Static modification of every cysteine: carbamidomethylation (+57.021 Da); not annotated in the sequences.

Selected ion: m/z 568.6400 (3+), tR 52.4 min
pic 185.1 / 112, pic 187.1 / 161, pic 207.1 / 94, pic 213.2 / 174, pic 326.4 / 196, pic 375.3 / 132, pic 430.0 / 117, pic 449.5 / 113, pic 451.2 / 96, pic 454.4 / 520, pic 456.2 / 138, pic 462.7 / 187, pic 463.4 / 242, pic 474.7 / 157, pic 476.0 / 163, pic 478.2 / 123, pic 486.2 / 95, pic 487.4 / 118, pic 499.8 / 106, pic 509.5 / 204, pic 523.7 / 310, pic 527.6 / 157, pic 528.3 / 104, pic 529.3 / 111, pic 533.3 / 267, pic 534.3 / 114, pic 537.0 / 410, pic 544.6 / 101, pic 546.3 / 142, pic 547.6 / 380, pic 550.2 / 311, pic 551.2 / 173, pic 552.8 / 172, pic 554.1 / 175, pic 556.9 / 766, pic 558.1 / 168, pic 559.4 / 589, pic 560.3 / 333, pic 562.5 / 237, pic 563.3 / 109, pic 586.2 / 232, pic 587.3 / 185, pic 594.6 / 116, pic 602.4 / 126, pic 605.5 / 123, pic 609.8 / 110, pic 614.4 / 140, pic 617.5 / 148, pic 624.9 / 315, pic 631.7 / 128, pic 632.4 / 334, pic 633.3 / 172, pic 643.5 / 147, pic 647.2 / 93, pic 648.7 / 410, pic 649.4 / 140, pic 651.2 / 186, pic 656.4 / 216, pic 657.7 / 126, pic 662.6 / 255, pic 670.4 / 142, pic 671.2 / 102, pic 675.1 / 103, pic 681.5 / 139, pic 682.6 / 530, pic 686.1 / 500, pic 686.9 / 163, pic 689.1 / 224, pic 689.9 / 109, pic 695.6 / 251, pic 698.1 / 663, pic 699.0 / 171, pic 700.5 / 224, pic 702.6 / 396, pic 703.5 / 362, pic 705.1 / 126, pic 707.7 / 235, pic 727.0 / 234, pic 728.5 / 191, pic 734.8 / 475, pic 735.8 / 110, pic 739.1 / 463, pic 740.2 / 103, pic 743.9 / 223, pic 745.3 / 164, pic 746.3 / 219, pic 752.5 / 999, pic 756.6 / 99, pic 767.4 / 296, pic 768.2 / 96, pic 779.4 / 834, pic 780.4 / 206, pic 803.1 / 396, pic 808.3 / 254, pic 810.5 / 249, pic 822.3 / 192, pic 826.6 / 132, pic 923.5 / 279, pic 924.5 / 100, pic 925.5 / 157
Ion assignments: {"y5": 533.3, "y6 +V": 632.4, "y7 +M(ox)": 779.4, "y10^2+ +ESV": 547.6, "y12^2+ +PG": 624.9, "y14^2+ +VR": 752.5, "y15^2+ +T": 803.1, "b4": 456.2, "b8": 826.6, "b9 +V": 925.5, "b9^2+": 463.4, "b10^2+ +M(ox)": 537.0, "b13^2+ +VN(deam)I": 700.5, "y5 M+1": 534.3, "y6 M+1": 633.3, "y7 M+1": 780.4}
Match: VTVRPGESVM(ox)VN(deam)ISAK
Match confidence: 95%
Other contenders: none
Mods: oxidation on M10 and deamidation on N12; Theoretical neutral mass: 1702.8924 Da; Precursor mass error: +3.4 ppm; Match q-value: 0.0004; Protein match: IgGFc-binding protein (FCGBP, Q9Y6R7); Position in protein: 80-95; Protein's organism: Homo sapiens

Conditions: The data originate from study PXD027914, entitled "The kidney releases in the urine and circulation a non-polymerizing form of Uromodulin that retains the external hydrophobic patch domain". Species of origin: Homo sapiens. Conditions of this sample: method: Orbitrap Fusion Lumos, trypsin digest, CID. The digest was prepared with trypsin. Dissociation method: CID. Fragment masses are of low resolution, good to about 0.5 m/z.